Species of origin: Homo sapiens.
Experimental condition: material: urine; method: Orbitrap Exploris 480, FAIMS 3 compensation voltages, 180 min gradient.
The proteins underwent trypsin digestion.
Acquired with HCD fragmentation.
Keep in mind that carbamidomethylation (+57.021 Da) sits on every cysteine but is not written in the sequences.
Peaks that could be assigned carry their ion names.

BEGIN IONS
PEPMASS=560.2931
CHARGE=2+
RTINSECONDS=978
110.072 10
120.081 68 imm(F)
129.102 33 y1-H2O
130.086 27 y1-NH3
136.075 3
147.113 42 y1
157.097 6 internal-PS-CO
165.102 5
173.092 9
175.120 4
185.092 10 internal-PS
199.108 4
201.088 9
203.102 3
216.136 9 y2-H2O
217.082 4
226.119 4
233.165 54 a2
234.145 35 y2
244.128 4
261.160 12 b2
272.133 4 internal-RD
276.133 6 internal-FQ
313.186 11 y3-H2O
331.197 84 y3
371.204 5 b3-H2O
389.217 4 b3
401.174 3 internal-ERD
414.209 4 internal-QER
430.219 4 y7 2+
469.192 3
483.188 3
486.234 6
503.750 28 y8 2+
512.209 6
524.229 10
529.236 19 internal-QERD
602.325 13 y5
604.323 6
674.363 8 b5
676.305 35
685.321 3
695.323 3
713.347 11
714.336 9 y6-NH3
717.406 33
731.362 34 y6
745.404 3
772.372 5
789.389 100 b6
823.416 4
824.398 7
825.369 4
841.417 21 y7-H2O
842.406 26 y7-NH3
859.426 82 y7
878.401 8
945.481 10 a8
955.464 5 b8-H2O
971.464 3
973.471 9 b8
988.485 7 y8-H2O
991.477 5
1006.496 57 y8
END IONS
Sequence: IFQERDPSK [0.99]
Calculated monoisotopic mass: 1118.5720 Da | Share of listed intensity explained: 80% | Cleavages seen: 8 of 8 | Source protein: Glyceraldehyde-3-phosphate dehydrogenase (GAPDH, P04406) | Residues: 76-84 | Precursor neutral mass: 1118.572 Da | Order not shown by the fragments: none